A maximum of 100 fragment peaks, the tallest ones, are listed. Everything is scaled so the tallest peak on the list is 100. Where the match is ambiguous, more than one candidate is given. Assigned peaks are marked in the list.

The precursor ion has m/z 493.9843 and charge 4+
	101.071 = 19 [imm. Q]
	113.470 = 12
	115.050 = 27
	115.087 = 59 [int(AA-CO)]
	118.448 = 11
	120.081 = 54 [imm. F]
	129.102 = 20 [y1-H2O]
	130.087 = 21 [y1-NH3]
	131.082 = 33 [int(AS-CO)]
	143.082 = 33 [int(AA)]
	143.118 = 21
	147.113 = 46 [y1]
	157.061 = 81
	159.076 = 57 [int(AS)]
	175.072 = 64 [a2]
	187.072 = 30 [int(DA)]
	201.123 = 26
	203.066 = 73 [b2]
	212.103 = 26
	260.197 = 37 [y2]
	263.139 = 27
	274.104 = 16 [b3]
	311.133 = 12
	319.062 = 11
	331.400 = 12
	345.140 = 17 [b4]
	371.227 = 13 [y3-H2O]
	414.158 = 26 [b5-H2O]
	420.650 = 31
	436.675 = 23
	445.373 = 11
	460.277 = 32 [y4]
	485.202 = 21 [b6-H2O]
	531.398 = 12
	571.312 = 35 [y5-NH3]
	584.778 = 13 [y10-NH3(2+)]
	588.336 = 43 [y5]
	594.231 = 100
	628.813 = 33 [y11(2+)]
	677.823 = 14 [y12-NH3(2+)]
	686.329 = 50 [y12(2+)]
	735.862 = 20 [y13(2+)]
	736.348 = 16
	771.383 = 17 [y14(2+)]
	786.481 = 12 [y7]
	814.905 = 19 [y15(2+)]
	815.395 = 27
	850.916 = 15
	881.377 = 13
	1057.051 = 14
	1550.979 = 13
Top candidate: SDAASAVDAVFDVVQAELK with a calcium ion in place of two protons (+37.947 Da); the site is not settled, 90%
Measured neutral mass: 1971.908 Da

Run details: Peptides were generated by digestion with trypsin. Fragmentation by HCD; spectra measured on Orbitrap Exploris 480.